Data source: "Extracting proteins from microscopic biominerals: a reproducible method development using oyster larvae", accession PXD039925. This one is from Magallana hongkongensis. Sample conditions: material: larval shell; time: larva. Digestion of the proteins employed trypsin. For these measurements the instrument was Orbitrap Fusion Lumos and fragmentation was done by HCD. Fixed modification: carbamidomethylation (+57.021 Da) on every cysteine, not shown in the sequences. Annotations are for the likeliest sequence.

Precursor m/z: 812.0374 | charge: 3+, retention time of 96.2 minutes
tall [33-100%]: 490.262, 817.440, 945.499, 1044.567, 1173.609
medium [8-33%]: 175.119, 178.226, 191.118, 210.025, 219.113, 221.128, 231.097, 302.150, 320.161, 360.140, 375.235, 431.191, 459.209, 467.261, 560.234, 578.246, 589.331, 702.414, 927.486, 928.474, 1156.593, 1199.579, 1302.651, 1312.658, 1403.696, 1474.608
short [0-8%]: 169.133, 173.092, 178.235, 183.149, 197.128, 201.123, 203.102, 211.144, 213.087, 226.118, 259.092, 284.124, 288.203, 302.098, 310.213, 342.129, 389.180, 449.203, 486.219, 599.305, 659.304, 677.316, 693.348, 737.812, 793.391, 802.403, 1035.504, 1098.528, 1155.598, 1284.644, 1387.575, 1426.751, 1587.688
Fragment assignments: {"1387.575": "y11", "1474.608": "y12 +S", "737.812": "y12 2+", "1587.688": "y13 +L", "221.128": "a2"}
Top candidate: TFN(deam)GEIALLSN(deam)DFEDAHFTYK, probability 30%